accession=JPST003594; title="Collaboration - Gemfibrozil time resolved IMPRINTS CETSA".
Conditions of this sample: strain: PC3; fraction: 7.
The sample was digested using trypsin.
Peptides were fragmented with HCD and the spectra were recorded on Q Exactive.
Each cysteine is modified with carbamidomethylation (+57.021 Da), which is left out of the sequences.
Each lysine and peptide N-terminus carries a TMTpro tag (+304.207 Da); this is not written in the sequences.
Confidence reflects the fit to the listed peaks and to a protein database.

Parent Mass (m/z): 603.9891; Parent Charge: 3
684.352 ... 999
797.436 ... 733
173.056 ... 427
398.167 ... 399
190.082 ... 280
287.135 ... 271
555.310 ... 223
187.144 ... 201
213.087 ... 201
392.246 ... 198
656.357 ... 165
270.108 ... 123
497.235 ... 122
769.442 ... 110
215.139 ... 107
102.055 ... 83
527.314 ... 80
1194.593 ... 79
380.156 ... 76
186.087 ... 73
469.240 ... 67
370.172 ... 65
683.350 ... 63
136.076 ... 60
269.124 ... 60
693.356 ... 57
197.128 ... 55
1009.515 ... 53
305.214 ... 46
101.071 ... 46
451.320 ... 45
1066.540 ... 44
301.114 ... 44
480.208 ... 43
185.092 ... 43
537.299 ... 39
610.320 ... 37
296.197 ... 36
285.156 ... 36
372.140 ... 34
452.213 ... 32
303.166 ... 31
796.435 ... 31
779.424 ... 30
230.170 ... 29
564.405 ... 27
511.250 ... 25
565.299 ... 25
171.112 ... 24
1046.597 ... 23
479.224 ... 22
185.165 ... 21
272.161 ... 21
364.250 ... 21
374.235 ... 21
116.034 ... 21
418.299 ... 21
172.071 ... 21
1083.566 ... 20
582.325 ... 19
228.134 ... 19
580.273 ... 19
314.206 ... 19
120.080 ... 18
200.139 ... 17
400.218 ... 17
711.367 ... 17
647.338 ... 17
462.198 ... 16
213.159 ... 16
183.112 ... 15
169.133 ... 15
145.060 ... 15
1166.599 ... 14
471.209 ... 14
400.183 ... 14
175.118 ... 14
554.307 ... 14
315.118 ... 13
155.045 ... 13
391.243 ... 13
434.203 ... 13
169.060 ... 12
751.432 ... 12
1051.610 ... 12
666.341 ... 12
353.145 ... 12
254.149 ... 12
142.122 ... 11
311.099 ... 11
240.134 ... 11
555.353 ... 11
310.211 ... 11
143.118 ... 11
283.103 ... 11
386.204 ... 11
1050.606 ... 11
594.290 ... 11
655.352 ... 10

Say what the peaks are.
190.082 y2, 303.166 y3, 392.246 b1, 555.310 b2, 684.352 b3, 797.436 b4, 1009.515 b6, 1066.540 b7, 1194.593 b8, 116.034 y1-17, 172.071 y2-18, 173.056 y2-17, 285.156 y3-18, 386.204 y4-18, 537.299 b2-18, 666.341 b3-18, 779.424 b4-18, 364.250 a1, 527.314 a2, 656.357 a3, 769.442 a4, 1166.599 a8, 143.118 IG-28 internal, 171.112 IG internal, 185.092 PD-28 internal, 185.165 VI-28 internal, 186.087 GQ internal, 187.144 IT-28 internal, 197.128 IT-18 internal, 200.139 QV-28 internal, 213.087 PD internal, 213.159 VI internal, 215.139 IT internal, 228.134 QV internal, 254.149 TIG-18 internal, 270.108 PDG internal, 272.161 TIG internal, 296.197 VIT-18 internal, 301.114 DGQ internal, 314.206 VIT internal, 398.167 PDGQ internal, 400.183 DGQV internal, 497.235 PDGQV internal, 610.320 PDGQVI internal, 101.071 Imm-Q, 102.055 Imm-E, 136.076 Imm-Y, 305.214 cleaved tag

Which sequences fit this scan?
SYELPDGQVITIGN
Conf.: 0.99

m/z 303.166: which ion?
Peak m/z 303.166 -> y3: the last 3 residues (IGN), charge 1+.

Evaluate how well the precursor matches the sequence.
The calculated m/z is 603.9900, so the error is -1.4 ppm.